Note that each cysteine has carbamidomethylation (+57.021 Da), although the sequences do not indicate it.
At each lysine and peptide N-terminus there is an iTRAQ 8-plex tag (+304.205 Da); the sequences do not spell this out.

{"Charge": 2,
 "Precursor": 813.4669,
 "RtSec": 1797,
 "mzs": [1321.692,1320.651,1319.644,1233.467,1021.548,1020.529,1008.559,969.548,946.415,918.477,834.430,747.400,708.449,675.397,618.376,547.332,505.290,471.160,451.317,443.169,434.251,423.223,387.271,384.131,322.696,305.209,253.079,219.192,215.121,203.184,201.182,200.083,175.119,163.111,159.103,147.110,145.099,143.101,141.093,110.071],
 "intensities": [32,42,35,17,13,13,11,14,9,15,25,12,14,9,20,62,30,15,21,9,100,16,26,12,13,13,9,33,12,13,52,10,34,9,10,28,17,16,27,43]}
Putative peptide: EALGGADSGLK
ID confidence: very strong, 99%
PTMs: only the fixed ones
Theoretical neutral mass: 1624.9246 Da
Share of listed intensity explained: 26%
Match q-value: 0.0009
Neutral mass: 1624.919 Da
Order taken from the database: G5-D7, S8-L10
Fragment matches: intact tag 305.209, b1 434.251, y1 451.317, b2 505.290, b3 618.376, b4 675.397, y4 708.449, b7 918.477, y8 1008.559

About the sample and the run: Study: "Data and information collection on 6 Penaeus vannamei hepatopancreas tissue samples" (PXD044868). The material is from Penaeus vannamei. Sample conditions: material: hepatopancreas; treatment: white spot syndrome virus infection; time: 12 h post infection. Proteolytic enzyme: trypsin. Note that the instrument was Q Exactive HF.